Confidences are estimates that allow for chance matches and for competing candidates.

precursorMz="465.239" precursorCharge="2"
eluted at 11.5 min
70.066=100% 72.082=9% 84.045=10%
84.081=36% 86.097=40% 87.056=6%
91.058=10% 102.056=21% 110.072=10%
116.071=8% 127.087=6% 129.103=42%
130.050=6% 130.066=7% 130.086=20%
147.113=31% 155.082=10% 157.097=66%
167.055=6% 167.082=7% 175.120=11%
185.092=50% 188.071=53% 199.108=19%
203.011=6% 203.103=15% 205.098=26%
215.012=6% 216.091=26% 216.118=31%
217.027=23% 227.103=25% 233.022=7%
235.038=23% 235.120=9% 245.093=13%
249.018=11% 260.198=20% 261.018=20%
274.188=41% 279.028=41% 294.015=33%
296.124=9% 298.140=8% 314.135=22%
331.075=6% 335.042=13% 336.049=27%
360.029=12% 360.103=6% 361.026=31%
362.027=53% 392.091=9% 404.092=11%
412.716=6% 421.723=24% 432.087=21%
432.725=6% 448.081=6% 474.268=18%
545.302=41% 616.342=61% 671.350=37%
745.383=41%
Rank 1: SPEAAAEVR (prob. 99%)
Backbone bonds with an ion: 7 of 8
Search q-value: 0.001
Protein match: Pupal cuticle protein Edg-78E (HERILL_LOCUS13156, A0A7R8V1D0)
Stretches of unproven order: A6-E7
Assigned peaks: 70.07 [P immonium], 72.08 [V immonium], 84.05 [E-H2O immonium], 102.06 [E immonium], 157.10 [a(2)], 167.08 [b(2)-H2O], 175.12 [y(1)], 185.09 [b(2)], 274.19 [y(2)], 296.12 [b(3)-H2O], 298.14 [int(PEA)], 314.14 [b(3)], 412.72 [y(8)-H2O 2+], 421.72 [y(8) 2+], 474.27 [y(4)], 545.30 [y(5)], 616.34 [y(6)], 745.38 [y(7)]

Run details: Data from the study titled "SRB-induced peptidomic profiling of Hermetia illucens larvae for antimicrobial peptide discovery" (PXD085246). Species sampled: Hermetia illucens. Recorded for this sample: material: whole larvae; time: fifth-instar larvae, 24 h after challenge; treatment: untreated control; extract: 8 M urea lysate, ultrafiltration filtrate (peptides). Digestion protocol: none (no protease). Instrument = Q Exactive HF-X; fragmentation = HCD.